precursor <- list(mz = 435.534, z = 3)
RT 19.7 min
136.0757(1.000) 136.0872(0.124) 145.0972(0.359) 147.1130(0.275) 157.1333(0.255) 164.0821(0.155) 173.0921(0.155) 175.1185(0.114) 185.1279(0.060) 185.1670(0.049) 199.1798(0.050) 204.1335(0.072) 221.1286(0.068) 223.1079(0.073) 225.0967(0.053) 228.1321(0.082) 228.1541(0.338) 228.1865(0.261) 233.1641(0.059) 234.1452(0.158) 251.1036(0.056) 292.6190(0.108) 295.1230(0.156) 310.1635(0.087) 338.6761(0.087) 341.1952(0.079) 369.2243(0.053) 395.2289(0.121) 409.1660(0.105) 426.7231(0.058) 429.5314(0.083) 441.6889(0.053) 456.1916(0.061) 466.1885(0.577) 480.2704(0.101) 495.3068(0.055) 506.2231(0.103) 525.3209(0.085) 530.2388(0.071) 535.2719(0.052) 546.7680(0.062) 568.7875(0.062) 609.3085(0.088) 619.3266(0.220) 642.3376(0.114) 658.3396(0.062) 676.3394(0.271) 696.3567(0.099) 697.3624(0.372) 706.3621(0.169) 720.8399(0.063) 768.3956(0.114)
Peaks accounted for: 147.1130 y1 +K, 395.2289 y3 +TF, 619.3266 y5 +SH, 310.1635 y5++, 676.3394 y6 +G, 338.6761 y6++, 164.0821 b1 +(+26)-H, 295.1230 b2 +M, 409.1660 b3 +N, 466.1885 b4 +G, 658.3396 y6-H2O, 136.0872 a1, 429.5314 precursor-H2O+++, 225.0967 internal SH, 136.0757 Imm-Y
Proposed sequence: (+26)-HMNGYGSHTFK [probable]
PTMs: an acetaldehyde adduct on the N-terminus; Monoisotopic mass: 1303.5768 Da; Share of listed intensity explained: 44%; Residues whose order the peaks leave open: S7-H8, T9-F10

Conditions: The sample comes from Equus caballus. Paired proteomic comparison of seminal plasma and spermatozoa fractions obtained from the same ejaculates of adult stallions. The aim is to compare abundance-based functional specialization between the two semen compartments. Sample conditions: material: spermatozoa (semen pellet). For digestion, trypsin was used. Note that the data were acquired on Q Exactive HF with HCD fragmentation.